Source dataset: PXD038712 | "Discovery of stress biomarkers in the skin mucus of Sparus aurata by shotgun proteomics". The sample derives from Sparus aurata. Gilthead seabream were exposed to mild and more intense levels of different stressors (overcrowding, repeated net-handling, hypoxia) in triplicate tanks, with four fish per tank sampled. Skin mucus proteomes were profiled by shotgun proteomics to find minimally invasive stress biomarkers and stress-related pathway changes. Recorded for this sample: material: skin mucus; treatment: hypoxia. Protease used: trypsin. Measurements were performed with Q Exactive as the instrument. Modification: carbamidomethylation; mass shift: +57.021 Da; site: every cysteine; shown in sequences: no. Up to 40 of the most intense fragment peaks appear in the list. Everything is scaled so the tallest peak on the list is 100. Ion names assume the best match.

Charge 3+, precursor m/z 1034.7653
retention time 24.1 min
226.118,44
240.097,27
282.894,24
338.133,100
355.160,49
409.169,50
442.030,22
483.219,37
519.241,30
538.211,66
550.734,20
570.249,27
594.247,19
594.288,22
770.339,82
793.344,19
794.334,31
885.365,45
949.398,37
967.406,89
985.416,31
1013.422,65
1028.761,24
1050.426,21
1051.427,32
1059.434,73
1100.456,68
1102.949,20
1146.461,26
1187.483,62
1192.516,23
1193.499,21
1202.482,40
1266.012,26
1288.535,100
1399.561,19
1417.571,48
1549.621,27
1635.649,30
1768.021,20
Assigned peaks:
226.118: b_2
338.133: b_3-NH3
355.160: b_3
409.169: b_4-NH3
483.219: internal PQEQ
519.241: y_4
538.211: b_5-NH3
550.734: y_11²⁺
570.249: internal PQEQS
594.247: y_12²⁺
770.339: y_7
793.344: b_7-H2O
794.334: b_7-NH3
885.365: y_8
967.406: b_9-H2O
985.416: b_9
1013.422: y_10
1028.761: prec-H2O³⁺
1050.426: y_20-H2O²⁺
1059.434: y_20²⁺
1100.456: y_11
1102.949: y_21²⁺
1146.461: y_22²⁺
1187.483: y_12
1192.516: b_11-H2O
1193.499: b_11-NH3
1266.012: y_24-NH3²⁺
1288.535: y_13
1399.561: y_14-H2O
1417.571: y_14
1635.649: y_16
Putative IDs:
- QPEAEQQSSPQEQSMETSSGADGGHDQEK (firm)
Modifications: none
Chemical formula: C121H188N38O56S
Error: -0.4 ppm
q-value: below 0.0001
Organism: Sparus aurata
Order taken from the database: Q1-P2, A4-Q7, P10-Q13, S14-M15, G20-A21, G23-H25, D26-K29